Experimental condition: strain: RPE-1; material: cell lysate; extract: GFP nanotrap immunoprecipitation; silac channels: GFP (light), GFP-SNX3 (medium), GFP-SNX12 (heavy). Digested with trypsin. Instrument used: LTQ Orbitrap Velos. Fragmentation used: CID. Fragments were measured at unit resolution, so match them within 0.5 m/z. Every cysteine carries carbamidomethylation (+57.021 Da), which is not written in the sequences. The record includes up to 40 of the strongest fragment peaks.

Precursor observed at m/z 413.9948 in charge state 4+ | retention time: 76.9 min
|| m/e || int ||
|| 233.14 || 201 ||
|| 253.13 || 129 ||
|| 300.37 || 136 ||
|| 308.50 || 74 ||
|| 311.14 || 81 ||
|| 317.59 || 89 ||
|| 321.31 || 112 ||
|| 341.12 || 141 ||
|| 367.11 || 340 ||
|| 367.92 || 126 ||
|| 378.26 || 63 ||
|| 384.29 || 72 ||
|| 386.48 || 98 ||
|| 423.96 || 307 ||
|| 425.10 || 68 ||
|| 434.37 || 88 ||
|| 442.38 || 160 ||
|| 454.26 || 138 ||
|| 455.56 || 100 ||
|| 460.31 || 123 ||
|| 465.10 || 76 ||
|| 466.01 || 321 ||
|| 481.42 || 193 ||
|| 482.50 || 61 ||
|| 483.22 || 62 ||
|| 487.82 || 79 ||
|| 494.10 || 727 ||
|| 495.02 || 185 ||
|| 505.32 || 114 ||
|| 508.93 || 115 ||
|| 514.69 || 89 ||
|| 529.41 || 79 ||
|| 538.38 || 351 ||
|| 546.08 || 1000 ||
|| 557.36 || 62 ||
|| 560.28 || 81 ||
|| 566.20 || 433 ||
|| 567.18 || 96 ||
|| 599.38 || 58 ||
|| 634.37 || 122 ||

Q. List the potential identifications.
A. QEALK[+8.0142]NDLVEALK[+8.0142]R[+10.0083], 0.99

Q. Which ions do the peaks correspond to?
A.
311.14,b3-H2O
321.31,y2
423.96,y7++
434.37,y3
442.38,b4 or y11+++
466.01,y12+++
481.42,y8++
505.32,y4
529.41,y9-H2O++
538.38,y9++
560.28,b5-H2O
634.37,y5